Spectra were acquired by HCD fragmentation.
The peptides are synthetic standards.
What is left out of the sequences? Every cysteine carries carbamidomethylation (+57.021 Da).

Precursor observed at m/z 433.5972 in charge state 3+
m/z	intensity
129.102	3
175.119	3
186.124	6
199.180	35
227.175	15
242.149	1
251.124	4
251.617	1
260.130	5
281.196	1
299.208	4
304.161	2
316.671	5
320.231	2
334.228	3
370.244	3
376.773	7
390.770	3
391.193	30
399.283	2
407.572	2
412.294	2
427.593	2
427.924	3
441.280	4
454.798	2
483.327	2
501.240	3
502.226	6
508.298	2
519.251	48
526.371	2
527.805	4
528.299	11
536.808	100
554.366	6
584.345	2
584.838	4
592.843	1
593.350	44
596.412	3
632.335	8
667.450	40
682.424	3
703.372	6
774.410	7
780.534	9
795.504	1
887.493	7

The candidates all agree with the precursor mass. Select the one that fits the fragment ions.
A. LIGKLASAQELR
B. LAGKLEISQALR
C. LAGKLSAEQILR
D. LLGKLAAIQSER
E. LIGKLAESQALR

Best fit: D

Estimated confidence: very strong
Labelled peaks: 175.119 = y1, 304.161 = y2, 391.193 = y3, 519.251 = y4, 260.130 = y4^2, 632.335 = y5, 316.671 = y5^2, 703.372 = y6, 774.410 = y7, 887.493 = y8, 508.298 = y9^2, 536.808 = y10^2, 593.350 = y11^2, 227.175 = b2, 412.294 = b4, 596.412 = b6, 667.450 = b7, 334.228 = b7^2, 780.534 = b8, 390.770 = b8^2, 454.798 = b9^2, 501.240 = y4-18, 502.226 = y4-17, 251.124 = y4-18^2, 251.617 = y4-17^2, 527.805 = y10-18^2, 528.299 = y10-17^2, 584.345 = y11-18^2, 584.838 = y11-17^2, 199.180 = a2, 427.593 = p-18^3, 427.924 = p-17^3, 186.124 = int. GK, 242.149 = int. IQ, 299.208 = int. LGK, 370.244 = int. GKLA